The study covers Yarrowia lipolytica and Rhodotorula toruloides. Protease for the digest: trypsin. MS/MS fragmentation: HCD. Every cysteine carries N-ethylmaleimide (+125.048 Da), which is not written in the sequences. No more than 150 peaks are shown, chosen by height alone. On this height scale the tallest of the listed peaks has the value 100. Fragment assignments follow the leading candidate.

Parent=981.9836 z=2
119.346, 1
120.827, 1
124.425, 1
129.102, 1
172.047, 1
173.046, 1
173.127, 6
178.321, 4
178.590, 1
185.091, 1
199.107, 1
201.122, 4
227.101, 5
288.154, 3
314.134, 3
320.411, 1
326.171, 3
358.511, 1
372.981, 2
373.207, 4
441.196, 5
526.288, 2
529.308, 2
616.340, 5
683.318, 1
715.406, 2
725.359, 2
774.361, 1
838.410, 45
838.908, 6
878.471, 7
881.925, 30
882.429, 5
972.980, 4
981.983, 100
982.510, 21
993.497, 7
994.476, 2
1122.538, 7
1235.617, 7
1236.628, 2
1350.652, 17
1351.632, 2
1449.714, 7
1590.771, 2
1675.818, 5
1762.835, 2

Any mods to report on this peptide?
No reportable modification.

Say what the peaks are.
129.10 y1-H2O; 173.13 a2; 185.09 internal SP; 199.11 internal PE-CO; 201.12 b2; 227.10 internal PE; 288.15 b3; 314.13 internal SPE; 326.17 internal PEV; 373.21 y3; 441.20 internal PEVD; 529.31 y4; 616.34 y5; 683.32 internal PEVDLE; 715.41 y6; 725.36 y12^2+; 838.41 y14^2+; 838.91 y14^2+ iso1; 878.47 y7; 881.93 y15^2+; 882.43 y15^2+ iso1; 972.98 p-H2O^2+; 981.98 p^2+; 993.50 y8; 1122.54 y9; 1235.62 y10; 1236.63 y10 iso1; 1350.65 y11; 1449.71 y12; 1590.77 b14; 1675.82 y14; 1762.84 y15

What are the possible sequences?
1. SISPEVDLEDYVSRPEK | firm, 99%